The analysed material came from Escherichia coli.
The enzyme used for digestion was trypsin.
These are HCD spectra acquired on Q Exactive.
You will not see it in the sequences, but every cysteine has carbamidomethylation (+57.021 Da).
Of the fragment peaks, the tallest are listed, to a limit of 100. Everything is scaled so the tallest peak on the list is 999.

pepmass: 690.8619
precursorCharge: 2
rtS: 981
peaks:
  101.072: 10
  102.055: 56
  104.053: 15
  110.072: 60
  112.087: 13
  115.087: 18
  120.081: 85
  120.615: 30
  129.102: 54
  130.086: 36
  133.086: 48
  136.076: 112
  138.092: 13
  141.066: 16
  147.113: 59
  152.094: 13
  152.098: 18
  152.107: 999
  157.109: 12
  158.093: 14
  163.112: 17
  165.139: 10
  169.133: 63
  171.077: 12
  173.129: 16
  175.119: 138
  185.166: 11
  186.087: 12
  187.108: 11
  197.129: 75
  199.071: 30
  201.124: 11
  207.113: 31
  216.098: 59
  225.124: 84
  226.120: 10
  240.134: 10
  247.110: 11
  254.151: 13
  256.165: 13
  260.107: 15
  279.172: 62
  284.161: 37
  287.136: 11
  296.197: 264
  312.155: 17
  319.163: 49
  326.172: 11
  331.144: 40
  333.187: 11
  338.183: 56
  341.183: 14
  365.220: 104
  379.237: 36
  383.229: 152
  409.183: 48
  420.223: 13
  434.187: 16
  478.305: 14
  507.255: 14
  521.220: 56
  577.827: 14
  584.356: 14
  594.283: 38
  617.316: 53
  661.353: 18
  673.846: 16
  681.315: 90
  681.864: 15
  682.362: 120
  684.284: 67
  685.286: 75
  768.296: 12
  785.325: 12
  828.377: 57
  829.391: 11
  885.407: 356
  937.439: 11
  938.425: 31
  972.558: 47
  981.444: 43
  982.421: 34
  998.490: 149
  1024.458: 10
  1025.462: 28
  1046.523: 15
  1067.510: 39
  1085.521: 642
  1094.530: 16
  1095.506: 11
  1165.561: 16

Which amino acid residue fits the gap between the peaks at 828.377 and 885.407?
A difference of 57.030 is observed; it matches glycine (G), residue mass 57.021.

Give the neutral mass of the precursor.
In daltons, 1379.709, from (m/z − 1.00728) × 2.

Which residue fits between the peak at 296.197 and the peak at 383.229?
It works out to 87.032, which fits serine (S) (residue mass 87.032).

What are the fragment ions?
y1 +R at 175.119, y3 +TG at 333.187, y4 +S at 420.223, y5 +S at 507.255, y6 +S at 594.283, y7 +S at 681.315, y8 +F at 828.377, y9 +G at 885.407, y10 +I at 998.490, y11 +S at 1085.521, b2 +VK[Crotonyl] at 296.197, b3 +S at 383.229, y1-H2O at 157.109, y1-NH3 at 158.093, y11-H2O at 1067.510, b2-NH3 at 279.172, b3-H2O at 365.220, b4-H2O at 478.305, int(SI-CO) at 173.129, int(SI) at 201.124, int(K[Crotonyl]S-CO) at 256.165, int(K[Crotonyl]S) at 284.161, R-NH3 immonium at 112.087, F immonium at 120.081

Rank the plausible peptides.
VK[Crotonyl]SIGFSSSSTGR (99%)